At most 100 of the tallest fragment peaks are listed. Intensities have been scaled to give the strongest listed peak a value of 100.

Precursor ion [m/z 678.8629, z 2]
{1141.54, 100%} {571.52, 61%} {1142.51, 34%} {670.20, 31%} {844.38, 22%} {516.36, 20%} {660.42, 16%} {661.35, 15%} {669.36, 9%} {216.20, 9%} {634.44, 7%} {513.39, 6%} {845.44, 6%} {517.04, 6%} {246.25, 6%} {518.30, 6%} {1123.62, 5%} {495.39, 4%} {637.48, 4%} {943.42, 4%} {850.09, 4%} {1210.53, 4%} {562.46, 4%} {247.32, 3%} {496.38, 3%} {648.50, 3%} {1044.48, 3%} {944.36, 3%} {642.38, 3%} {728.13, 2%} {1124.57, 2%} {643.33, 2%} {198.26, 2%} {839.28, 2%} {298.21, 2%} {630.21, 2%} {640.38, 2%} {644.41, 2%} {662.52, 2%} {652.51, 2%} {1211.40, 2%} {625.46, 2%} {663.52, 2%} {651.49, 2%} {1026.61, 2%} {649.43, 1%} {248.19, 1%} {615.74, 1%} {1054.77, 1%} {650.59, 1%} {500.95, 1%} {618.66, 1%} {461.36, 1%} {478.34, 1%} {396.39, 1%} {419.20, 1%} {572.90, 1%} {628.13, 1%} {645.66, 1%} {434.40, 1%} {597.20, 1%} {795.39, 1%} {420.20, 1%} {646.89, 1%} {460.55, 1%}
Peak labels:
246.25	y2 +VK
518.30	y5 +GNT
844.38	y7 +YY
943.42	y8 +V
1044.48	y9 +T
1141.54	y10 +P
571.52	y10 2+
216.20	b2 +SK
513.39	b5 +PTV
839.28	b7 +YY
1210.53	b11
1123.62	y10-H2O
562.46	y10-H2O 2+
198.26	b2-H2O
495.39	b5-H2O
648.50	a6
670.20	prec-H2O 2+
845.44	y7 iso1
944.36	y8 iso1
1142.51	y10 iso1
1211.40	b11 iso1
Candidate: SKPTVYYGNTVK (99%)
Error: +2.0 ppm
Matched intensity: 69%
Observed mass: 1355.711 Da

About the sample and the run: Organisms in this study: Bathymodiolus thermophilus and Bathymodiolus azoricus. Sample conditions: material: gill tissue. The digest was prepared with trypsin. Fragment tolerance: 0.5 m/z.